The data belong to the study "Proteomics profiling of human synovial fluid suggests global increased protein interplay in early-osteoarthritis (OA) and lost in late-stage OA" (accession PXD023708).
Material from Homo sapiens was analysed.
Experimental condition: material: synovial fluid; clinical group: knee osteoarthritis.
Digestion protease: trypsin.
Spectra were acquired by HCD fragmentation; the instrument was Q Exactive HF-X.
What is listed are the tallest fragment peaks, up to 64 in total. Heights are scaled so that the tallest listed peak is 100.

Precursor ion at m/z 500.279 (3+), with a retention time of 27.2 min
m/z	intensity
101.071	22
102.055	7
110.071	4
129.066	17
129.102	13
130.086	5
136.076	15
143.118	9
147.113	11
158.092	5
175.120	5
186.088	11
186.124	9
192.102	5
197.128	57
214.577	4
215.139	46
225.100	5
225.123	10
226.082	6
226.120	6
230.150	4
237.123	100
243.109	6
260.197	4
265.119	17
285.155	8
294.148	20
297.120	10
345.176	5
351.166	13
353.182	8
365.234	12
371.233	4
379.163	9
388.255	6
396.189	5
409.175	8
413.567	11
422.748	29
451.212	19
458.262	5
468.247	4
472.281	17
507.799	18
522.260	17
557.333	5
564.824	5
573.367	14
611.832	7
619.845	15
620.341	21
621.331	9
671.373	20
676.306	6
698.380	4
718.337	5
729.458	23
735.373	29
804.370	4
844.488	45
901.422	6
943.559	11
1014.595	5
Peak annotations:
147.113 y1+ +K
260.197 y2+ +I
388.255 y3+ +Q
844.488 y7+
422.748 y7++
943.559 y8+ +V
472.281 y8++
1014.595 y9+ +A
507.799 y9++
564.824 y10++ +N
129.102 y1-H2O+
130.086 y1-NH3+
371.233 y3-NH3+
557.333 y4-NH3+
620.341 y11-NH3++
225.123 b2-H2O+
353.182 b3-H2O+
102.055 a1+
215.139 a2+
285.155 int. NAV
101.071 Imm-Q
ID: EIQNAVNGVK[+58.0055]QIK
Certainty: 0.75
Lower-ranked matches: something unlisted 0.25